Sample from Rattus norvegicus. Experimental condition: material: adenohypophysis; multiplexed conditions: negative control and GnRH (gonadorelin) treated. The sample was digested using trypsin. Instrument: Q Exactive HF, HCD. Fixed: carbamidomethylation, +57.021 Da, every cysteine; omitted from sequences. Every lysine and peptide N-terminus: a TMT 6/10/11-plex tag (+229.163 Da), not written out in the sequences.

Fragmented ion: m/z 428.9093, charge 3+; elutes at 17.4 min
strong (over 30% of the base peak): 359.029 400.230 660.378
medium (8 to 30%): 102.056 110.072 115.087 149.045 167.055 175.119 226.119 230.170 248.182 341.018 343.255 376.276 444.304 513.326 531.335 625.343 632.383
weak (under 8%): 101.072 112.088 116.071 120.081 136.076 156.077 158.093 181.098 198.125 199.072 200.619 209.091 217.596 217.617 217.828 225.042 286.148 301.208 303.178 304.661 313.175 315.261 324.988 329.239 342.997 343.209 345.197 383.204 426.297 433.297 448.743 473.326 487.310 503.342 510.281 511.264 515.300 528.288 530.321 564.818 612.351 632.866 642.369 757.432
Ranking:
  LTSEPQPQR: 0.99
Modifications: only the fixed ones
Precursor error: +1.9 ppm
Explained intensity: 54%
Bond coverage: 8 of 8
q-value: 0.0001
Fragment matches: immonium Q at 101.07 | immonium E at 102.06 | immonium R-NH3 at 112.09 | y1-NH3 at 158.09 | y1 at 175.12 | internal PQ-CO at 198.13 | y3²⁺ at 200.62 | internal PQ at 226.12 | tag ion at 230.17 | y2 at 303.18 | y5-NH3²⁺ at 304.66 | y5²⁺ at 313.18 | a1 at 315.26 | b1 at 343.26 | y3-NH3 at 383.20 | y3 at 400.23 | b2 at 444.30 | a3 at 503.34 | y4-H2O at 510.28 | y4-NH3 at 511.26 | b3-H2O at 513.33 | y4 at 528.29 | b3 at 531.34 | y5 at 625.34 | a4 at 632.38 | b4-H2O at 642.37 | b4 at 660.38 | b5 at 757.43